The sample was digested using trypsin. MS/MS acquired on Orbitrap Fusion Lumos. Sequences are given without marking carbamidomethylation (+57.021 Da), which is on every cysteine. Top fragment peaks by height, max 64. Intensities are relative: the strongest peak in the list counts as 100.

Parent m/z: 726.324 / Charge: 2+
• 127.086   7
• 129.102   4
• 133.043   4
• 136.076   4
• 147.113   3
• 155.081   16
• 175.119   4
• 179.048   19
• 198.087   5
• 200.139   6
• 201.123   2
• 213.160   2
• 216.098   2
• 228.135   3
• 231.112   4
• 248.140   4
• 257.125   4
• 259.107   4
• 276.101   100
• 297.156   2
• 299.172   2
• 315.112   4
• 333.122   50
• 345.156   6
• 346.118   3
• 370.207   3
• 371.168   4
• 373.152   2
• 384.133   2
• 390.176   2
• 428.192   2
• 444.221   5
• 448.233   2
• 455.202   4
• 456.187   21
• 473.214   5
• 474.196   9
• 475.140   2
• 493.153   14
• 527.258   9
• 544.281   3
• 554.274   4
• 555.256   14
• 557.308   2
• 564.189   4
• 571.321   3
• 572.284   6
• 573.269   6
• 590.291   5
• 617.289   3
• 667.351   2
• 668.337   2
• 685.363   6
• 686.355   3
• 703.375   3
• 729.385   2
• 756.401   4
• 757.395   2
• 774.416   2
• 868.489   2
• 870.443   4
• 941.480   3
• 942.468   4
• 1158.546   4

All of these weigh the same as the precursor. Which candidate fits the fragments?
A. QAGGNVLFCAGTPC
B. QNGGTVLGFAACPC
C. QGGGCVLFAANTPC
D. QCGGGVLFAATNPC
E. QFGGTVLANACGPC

E - QFGGTVLANACGPC. Ion types: b and y; matched: 5 for A, 2 for B, 2 for C, 3 for D and 9 for E.

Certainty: 0.99
Fragment matches: 276.101 is y2, 333.122 is y3, 179.048 is y1, 155.081 is internal GP, 493.153 is y4, 474.196 is b5-NH3, 127.086 is internal GP-CO, 573.269 is b6-NH3, 685.363 is b7-H2O, 572.284 is b6-H2O, 590.291 is b6, 198.087 is internal GGT-H2O, 473.214 is b5-H2O, 257.125 is internal ANA, 942.468 is b10-NH3, 870.443 is b9-H2O, 315.112 is y3-H2O, 248.140 is a2, 756.401 is b8-H2O, 259.107 is b2-NH3, 564.189 is y5, 133.043 is Imm-C(cam), 703.375 is b7, 686.355 is b7-NH3, 941.480 is b10-H2O, 370.207 is internal LANA, 346.118 is internal NAC, 373.152 is b4-NH3, 299.172 is internal LAN, 201.123 is internal TV, 216.098 is internal GGT, 774.416 is b8, 475.140 is y4-H2O, 213.160 is internal VL, 390.176 is b4